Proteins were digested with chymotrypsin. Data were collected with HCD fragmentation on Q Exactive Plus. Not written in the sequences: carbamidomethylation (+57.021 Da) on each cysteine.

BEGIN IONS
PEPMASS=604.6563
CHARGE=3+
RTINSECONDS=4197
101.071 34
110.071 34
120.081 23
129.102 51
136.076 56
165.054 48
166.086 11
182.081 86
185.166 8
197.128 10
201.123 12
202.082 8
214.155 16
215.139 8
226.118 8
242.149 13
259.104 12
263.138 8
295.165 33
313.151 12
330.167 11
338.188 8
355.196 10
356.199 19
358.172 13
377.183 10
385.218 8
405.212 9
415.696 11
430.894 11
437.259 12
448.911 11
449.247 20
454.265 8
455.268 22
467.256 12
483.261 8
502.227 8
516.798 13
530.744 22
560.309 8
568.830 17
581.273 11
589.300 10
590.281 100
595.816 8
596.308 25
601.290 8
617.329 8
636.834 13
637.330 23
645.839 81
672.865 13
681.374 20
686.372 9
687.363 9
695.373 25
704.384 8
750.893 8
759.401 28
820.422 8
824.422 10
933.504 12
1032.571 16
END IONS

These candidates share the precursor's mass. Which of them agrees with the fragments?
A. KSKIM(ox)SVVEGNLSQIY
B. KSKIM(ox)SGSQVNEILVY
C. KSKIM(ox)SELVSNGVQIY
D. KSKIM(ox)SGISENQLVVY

Result: C, KSKIM(ox)SELVSNGVQIY.

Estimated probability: 0.99
Annotation:
  182.081 y1
  295.165 y2
  820.422 b7
  933.504 b8
  467.256 b8^2+
  1032.571 b9
  560.309 b10^2+
  617.329 b11^2+
  645.839 b12^2+
  695.373 b13^2+
  759.401 b14^2+
  405.212 y3-18
  636.834 b12-18^2+
  637.330 b12-17^2+
  686.372 b13-18^2+
  750.893 b14-17^2+
  259.104 int(SNG)
  330.167 int(SEL)
  358.172 int(VSNG)
  101.071 Imm-Q
  136.076 Imm-Y